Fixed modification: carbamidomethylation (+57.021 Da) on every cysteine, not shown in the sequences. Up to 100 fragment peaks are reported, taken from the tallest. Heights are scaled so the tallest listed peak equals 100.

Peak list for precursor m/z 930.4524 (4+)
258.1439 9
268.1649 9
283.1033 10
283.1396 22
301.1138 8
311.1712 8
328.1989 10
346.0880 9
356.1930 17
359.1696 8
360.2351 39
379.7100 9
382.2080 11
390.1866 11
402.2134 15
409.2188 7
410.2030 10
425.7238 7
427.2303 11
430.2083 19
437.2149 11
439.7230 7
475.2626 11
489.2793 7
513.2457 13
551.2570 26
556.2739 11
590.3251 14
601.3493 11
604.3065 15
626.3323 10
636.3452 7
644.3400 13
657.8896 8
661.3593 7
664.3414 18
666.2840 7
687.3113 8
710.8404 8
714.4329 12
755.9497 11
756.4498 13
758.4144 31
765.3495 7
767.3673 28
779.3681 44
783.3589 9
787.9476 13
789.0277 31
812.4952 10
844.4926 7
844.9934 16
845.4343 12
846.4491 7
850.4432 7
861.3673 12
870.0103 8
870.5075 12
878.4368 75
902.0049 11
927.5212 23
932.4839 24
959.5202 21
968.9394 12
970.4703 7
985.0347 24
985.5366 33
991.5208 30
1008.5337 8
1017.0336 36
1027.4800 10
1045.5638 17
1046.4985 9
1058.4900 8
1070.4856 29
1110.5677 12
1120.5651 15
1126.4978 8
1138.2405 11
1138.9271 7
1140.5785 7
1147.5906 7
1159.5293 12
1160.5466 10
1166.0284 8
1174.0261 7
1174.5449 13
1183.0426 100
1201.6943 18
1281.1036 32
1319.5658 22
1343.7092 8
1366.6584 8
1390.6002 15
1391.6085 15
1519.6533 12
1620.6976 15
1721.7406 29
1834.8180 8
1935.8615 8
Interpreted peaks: {"258.1439": "int(SIG)", "268.1649": "int(GLP)", "283.1396": "int(PQG)", "328.1989": "a4", "356.1930": "b4", "360.2351": "y3", "382.2080": "int(VPQG)", "409.2188": "b5-H2O", "410.2030": "b5-NH3", "427.2303": "b5", "430.2083": "int(PQGF)", "475.2626": "y4", "556.2739": "b6", "604.3065": "y5", "626.3323": "int(PVPQGF)", "644.3400": "int(PQGFTI)", "687.3113": "b7", "767.3673": "y6", "789.0277": "y20+++", "861.3673": "y14++", "970.4703": "b10-H2O", "1027.4800": "b11-H2O", "1058.4900": "y8", "1070.4856": "y18++", "1140.5785": "b12-H2O", "1159.5293": "y9", "1174.0261": "y20-H2O++", "1183.0426": "y20++", "1281.1036": "y22++", "1319.5658": "y10", "1390.6002": "y11", "1391.6085": "y11 M+1", "1519.6533": "y12", "1620.6976": "y13", "1721.7406": "y14", "1834.8180": "y15", "1935.8615": "y16"}
Putative peptide: GANLAEMTSIGLPVPQGFTITTEACTQYYEDGRK, 0.99
Modified residues: only the fixed ones | Error: +4.0 ppm | Intensity explained: 42% | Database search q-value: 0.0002 | Precursor neutral mass: 3717.780 Da | Order not shown by the fragments: G1-L4, T8-L12, P13-V14, P15-Q16, G17-F18, Q27-Y28, G32-K34

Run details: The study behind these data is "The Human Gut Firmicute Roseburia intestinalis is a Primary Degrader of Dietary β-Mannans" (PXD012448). The origin of the sample is Roseburia intestinalis L1-82. Mid-exponential cultures; bead-beating lysis, TCA precipitation, SDS-PAGE cut into five slices, in-gel tryptic digestion, C18 ZipTip desalting; nanoLC-MS/MS on Q Exactive; MaxQuant label-free quantification. Sample conditions: strain: L1-82; genome: PRJNA30005; medium: YCFA with 0.5% acetylated galactoglucomannan; time: mid-exponential phase. Proteolytic enzyme: trypsin. Setup: Q Exactive, HCD.